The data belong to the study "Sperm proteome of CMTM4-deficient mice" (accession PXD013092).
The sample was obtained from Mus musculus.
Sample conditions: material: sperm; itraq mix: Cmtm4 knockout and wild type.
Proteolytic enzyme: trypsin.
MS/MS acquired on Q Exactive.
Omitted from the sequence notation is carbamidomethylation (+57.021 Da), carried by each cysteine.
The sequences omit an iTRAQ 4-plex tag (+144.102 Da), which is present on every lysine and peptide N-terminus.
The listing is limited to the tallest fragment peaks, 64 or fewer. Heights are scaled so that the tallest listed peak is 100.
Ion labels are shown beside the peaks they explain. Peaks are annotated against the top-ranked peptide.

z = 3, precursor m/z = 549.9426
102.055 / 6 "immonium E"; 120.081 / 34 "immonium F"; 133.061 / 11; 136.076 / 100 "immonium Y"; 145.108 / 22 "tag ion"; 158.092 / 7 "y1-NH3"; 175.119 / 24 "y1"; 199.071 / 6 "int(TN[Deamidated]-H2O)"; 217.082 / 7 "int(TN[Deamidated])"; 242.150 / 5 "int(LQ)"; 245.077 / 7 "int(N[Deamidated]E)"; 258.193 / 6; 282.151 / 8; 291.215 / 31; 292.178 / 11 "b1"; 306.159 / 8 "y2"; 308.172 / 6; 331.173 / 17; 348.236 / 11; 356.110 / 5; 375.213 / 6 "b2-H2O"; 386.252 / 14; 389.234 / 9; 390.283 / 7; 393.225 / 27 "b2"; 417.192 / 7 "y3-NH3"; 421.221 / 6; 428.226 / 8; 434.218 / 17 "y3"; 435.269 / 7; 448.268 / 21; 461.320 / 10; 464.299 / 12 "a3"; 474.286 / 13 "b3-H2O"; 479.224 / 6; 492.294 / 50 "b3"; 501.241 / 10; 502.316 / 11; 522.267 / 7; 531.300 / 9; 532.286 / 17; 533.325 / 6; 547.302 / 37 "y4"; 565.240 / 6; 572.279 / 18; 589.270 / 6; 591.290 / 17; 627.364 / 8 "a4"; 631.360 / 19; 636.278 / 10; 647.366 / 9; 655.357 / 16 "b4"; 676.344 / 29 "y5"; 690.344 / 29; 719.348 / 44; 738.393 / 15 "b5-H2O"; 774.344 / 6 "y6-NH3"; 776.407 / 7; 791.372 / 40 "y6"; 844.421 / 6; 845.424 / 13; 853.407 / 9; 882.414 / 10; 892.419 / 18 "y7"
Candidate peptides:
1) FTVYTTN[Deamidated]ELQMR (confidence 0.99)
Formula: C70[13C]3H114N17[15N]O23S
Cleavages seen: 11 of 11
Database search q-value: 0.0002
Protein: Sperm acrosome membrane-associated protein 1 (Spaca1, Q9DA48)
Observed mass: 1646.806 Da
Stretches of unproven order: none